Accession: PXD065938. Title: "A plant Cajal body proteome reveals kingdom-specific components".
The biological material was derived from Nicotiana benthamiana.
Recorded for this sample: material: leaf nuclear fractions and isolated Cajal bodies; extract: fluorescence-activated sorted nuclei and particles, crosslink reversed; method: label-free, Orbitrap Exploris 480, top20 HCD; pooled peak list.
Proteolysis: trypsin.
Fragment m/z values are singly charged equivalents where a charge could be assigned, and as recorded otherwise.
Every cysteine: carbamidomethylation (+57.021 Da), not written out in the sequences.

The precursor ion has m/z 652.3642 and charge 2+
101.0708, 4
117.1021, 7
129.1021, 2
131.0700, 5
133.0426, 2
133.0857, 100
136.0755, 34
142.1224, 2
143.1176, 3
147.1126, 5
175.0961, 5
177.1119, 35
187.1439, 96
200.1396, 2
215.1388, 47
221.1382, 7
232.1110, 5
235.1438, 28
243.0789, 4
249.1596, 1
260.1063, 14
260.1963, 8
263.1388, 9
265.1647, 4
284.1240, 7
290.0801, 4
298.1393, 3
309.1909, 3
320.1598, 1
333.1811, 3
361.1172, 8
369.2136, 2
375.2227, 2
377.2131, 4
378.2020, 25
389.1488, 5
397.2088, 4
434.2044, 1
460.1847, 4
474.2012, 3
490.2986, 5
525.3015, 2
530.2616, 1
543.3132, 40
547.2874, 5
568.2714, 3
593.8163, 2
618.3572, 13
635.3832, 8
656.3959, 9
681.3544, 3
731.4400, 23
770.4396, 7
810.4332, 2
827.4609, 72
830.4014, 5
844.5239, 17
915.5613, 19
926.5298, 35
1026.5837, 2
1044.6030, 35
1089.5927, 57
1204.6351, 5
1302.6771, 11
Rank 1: TIYVGNLPADIK
Estimated probability: 0.99
PTMs: none
Monoisotopic mass: 1302.7184 Da
Bond coverage: 9 of 11
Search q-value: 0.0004
Order not shown by the fragments: T1-I2, P8-A9
Annotation:
m/z 129.1021: y1-H2O
m/z 136.0755: immonium Y
m/z 147.1126: y1
m/z 187.1439: a2
m/z 215.1388: b2
m/z 235.1438: int. YV-CO
m/z 260.1963: y2
m/z 263.1388: int. YV
m/z 284.1240: int. PAD
m/z 320.1598: int. YVG
m/z 375.2227: y3
m/z 377.2131: y7-NH3 2+
m/z 378.2020: b3
m/z 397.2088: int. LPAD
m/z 434.2044: int. YVGN
m/z 525.3015: y5-H2O
m/z 543.3132: y5
m/z 656.3959: y6
m/z 770.4396: y7
m/z 810.4332: y8-NH3
m/z 827.4609: y8
m/z 926.5298: y9
m/z 1089.5927: y10